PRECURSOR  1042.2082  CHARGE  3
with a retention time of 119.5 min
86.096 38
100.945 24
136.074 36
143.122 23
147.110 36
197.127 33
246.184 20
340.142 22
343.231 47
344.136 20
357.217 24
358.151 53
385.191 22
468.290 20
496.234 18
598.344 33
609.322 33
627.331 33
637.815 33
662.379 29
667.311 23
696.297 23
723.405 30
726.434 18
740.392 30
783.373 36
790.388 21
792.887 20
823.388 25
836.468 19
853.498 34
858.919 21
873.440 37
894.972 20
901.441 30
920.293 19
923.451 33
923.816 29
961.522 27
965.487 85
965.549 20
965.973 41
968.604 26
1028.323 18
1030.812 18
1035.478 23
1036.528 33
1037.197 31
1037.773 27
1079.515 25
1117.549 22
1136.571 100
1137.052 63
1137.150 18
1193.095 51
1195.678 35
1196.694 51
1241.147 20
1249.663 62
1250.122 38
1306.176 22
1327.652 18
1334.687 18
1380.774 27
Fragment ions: 1136.571 y22(2+) | 1249.663 y24(2+) | 1193.095 y23(2+) | 343.231 y3 | 86.096 immonium L/I | 147.110 y1 | 1195.678 y11 | 853.498 b8 | 598.344 y11(2+) | 609.322 b6-18 | 627.331 b6 | 1036.528 p-17(3+) | 662.379 y12(2+) | 1380.774 y13 | 1079.515 y21-17(2+) | 1306.176 y25(2+) | 340.142 b3-18 | 1117.549 b10 | 246.184 y2 | 1241.147 y24-17(2+) | 496.234 b5-18 | 726.434 y7 | 1334.687 y26(2+)
Rank 1: ELDVGILLPETGDLAAVGQPMIQAAQIPVK with a calcium ion in place of two protons (+37.947 Da); the site is not settled
Confidence: about even
Alternative assignments: n/a
Observed mass: 3123.603 Da

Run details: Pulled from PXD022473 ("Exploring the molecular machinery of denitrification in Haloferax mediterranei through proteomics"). organism=Haloferax mediterranei ATCC 33500. Recorded for this sample: strain: R-4 (ATCC 33500); material: membrane fraction (detergent micelles); genotype: wild type; treatment: anaerobic with 50 mM nitrate (denitrifying); time: 6 days anaerobic incubation; medium: 20% salt water with 0.5% yeast extract; extract: Triton X-100 solubilised membrane proteins; method: reversed-phase peptide LC, positive ESI QTOF, Auto MS/MS. The proteins were cleaved with trypsin. Fragmented by CID.